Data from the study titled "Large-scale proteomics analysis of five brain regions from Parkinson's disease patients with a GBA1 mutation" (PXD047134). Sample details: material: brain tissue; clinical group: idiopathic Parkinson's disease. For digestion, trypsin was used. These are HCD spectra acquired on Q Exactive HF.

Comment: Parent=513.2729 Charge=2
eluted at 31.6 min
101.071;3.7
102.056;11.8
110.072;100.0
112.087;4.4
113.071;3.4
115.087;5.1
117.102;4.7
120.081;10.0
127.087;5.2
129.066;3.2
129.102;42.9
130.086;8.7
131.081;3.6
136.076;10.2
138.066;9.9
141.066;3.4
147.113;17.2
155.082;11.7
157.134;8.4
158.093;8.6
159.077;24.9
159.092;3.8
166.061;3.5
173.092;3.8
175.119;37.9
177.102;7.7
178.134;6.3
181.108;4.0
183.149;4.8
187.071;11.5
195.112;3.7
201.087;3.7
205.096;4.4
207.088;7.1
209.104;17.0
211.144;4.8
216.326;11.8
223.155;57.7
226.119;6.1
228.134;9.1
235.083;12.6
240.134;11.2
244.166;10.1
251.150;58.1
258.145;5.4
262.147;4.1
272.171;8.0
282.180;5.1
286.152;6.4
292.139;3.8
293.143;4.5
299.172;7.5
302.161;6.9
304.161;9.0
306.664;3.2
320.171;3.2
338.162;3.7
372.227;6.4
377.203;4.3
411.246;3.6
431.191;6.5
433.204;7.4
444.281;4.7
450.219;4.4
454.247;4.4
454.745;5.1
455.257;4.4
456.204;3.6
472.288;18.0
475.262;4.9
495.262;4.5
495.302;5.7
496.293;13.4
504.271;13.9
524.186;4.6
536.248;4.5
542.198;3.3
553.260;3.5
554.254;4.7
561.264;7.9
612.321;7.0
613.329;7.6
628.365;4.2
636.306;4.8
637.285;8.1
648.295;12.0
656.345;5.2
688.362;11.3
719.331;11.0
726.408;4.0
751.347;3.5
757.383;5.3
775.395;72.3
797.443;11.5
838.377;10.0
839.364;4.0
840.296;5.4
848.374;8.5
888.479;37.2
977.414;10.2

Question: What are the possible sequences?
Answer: HLSSEPLSR 0.99

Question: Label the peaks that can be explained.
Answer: [(102.06, "imm(E)"), (110.07, "imm(H)"), (112.09, "imm(R-NH3)"), (158.09, "y1-NH3"), (175.12, "y1"), (183.15, "internal PL-CO"), (211.14, "internal PL"), (223.16, "a2"), (228.13, "y4-NH3^2"), (251.15, "b2"), (262.15, "y2"), (320.17, "b3-H2O"), (455.26, "y4-NH3"), (472.29, "y4"), (504.27, "p-H2O^2"), (536.25, "b5-H2O"), (554.25, "b5"), (688.36, "y6"), (757.38, "y7-H2O"), (775.40, "y7"), (888.48, "y8")]

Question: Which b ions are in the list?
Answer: b2 and b5.

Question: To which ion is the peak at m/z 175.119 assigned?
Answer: m/z 175.119 represents y1, namely the last residue (R), charge 1+.

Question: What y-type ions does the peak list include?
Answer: y1, y2, y4, y6, y7 and y8.